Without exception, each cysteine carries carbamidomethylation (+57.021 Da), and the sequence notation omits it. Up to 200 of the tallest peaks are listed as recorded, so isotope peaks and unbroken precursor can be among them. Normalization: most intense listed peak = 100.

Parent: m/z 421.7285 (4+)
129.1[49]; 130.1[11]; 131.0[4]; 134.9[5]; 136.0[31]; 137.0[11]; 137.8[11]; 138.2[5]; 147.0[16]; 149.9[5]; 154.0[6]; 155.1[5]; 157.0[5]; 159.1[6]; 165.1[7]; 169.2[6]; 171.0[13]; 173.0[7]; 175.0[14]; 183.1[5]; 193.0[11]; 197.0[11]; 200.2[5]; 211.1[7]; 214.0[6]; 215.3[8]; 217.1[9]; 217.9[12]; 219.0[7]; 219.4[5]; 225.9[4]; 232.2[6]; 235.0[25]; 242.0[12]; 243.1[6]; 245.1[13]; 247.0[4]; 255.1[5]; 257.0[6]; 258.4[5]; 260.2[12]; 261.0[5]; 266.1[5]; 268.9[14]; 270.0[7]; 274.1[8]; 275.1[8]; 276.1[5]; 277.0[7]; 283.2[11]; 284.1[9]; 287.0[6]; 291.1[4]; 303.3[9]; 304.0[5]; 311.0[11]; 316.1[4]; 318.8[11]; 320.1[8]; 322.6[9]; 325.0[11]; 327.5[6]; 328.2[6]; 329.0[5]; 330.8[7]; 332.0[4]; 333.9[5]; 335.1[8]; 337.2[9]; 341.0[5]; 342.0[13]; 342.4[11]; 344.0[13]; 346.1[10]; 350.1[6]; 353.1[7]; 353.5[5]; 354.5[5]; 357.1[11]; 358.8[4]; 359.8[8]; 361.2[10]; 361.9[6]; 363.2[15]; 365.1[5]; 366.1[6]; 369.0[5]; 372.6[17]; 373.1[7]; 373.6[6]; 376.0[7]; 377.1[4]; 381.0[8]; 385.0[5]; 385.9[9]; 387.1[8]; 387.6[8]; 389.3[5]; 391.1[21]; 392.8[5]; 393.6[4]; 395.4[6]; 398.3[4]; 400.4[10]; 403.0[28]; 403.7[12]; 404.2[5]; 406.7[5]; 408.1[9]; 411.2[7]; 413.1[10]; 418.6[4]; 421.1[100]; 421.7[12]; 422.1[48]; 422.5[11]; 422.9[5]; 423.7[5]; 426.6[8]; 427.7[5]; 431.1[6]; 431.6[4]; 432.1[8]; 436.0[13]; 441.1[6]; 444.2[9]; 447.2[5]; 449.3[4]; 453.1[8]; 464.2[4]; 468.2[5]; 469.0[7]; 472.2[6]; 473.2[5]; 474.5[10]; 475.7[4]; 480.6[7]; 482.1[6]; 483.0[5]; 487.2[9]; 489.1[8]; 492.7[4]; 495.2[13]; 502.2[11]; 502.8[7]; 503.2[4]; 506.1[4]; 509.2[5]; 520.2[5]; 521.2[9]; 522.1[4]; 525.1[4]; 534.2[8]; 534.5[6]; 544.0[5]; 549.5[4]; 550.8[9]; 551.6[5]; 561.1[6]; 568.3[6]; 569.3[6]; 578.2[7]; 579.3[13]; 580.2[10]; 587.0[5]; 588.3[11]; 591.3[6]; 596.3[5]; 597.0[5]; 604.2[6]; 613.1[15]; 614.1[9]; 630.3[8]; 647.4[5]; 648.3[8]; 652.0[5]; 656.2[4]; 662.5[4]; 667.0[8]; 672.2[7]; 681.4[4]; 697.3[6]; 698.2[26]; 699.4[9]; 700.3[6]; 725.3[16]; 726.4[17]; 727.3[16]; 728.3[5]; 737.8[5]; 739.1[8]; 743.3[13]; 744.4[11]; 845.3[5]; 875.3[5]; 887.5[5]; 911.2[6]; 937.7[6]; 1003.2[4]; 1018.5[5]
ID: KYPVREPFFEMLK
Match confidence: 99%
PTMs: none | Calculated mass: 1682.8854 Da | Cleavages seen: 4 of 12 | Protein match: Peptidase M16C associated (Tery_1179, Q116N7) | Location: 85-97 | Protein's organism: Trichodesmium erythraeum | Observed mass: 1682.885 Da
Assignments: 129.1 [y1-18], 136.0 [Y immonium], 147.0 [y1], 260.2 [y2], 389.3 [b3], 391.1 [y3]

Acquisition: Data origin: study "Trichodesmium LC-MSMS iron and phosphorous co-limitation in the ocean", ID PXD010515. The sample analysed here came from Trichodesmium erythraeum IMS101. Sample details: strain: IMS101. Enzyme: trypsin. The measurements were made on Orbitrap Fusion. Low-resolution MS/MS; allow 0.5 m/z on fragment masses.